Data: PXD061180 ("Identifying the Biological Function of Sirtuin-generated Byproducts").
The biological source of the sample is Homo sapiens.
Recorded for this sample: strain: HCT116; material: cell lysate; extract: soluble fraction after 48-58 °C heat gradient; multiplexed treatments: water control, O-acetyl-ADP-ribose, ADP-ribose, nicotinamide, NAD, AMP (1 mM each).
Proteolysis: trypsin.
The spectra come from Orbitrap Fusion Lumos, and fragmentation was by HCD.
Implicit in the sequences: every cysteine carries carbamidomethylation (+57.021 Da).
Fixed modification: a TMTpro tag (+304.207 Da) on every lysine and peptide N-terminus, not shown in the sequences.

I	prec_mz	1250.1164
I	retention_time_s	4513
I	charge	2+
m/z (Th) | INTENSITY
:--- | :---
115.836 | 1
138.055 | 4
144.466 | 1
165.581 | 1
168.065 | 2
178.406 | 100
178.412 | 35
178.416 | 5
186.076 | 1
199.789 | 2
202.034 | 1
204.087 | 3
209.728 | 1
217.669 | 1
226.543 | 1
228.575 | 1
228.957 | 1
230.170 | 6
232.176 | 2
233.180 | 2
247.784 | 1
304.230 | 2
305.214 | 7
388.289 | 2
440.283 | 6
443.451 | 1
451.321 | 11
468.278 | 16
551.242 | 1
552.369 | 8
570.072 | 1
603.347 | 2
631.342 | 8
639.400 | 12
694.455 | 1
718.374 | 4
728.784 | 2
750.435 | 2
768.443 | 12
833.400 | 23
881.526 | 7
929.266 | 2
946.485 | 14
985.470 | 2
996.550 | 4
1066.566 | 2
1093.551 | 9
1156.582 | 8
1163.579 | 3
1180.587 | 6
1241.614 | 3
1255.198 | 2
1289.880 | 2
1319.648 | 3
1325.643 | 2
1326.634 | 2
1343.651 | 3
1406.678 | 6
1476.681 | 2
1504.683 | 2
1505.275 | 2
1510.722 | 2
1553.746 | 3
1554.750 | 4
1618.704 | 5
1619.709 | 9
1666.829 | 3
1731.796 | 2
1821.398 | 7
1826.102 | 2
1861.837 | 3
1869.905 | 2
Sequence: YYSDLFSYCDIESTK, probability 99%
Chemical formula: C101[13C]14H169N19[15N]4O36S | Calculated monoisotopic mass: 2498.2172 Da | Error: +0.4 ppm | Bond coverage: 14 of 14 | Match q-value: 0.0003 | Protein match: RalBP1-associated Eps domain-containing protein 1 (REPS1, Q96D71) | Position in protein: 13-27 | Organism: Homo sapiens | Precursor neutral mass: 2498.218 Da
Identified fragments: {"b4": 833.400, "b1": 468.278, "b5": 946.485, "y3": 639.400, "y4": 768.443, "y1": 451.321, "b6": 1093.551, "b10 iso1": 1619.709, "y2": 552.369, "b2": 631.342, "y7": 1156.582, "y5": 881.526, "tag ion": 305.214, "a1": 440.283, "y9": 1406.678, "b7": 1180.587, "b10": 1618.704, "b3": 718.374, "y10 iso1": 1554.750, "y6": 996.550, "y10": 1553.746, "y8": 1319.648, "p-NH3++": 1241.614, "y11": 1666.829, "b8": 1343.651, "b11": 1731.796, "b8-H2O": 1325.643, "y4-H2O": 750.435, "a2": 603.347}